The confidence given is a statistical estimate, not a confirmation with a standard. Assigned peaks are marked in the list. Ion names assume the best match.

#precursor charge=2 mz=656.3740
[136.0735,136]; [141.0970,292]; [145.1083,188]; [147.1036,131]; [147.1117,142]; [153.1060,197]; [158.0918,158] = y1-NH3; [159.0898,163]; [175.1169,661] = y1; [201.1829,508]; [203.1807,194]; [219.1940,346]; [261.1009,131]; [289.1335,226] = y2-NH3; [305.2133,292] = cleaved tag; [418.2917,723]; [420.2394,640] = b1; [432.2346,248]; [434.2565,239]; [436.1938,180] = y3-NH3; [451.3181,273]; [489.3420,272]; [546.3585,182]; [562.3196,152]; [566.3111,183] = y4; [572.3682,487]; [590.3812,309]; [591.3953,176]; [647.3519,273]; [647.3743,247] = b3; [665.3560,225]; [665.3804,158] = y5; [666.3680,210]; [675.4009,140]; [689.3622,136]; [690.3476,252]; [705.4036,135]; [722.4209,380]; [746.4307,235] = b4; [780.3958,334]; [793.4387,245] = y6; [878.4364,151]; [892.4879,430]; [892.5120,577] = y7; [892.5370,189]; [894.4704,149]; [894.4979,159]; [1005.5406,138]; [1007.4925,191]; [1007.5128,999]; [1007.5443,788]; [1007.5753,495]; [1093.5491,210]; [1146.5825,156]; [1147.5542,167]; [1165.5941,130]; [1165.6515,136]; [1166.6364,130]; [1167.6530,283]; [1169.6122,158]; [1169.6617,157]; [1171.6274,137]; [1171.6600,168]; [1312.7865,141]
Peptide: (+304.21)-DVQVLFMR
Confidence: 99%
Mods: an iTRAQ 8-plex tag on the N-terminus
Theoretical neutral mass: 1310.7323 Da
Precursor error: +0.8 ppm
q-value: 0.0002
Source protein: 5-oxoprolinase, ATP-hydrolysing (OPLAH, A0ABI7VT47)
Protein positions: 381-388
Measured neutral mass: 1310.733 Da
Order taken from the database: L5-M7

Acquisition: Species of origin: Felis catus. Conditions of this sample: time: 7 days post-infection. Digestion protease: trypsin. Mass spectrometer: TripleTOF 5600.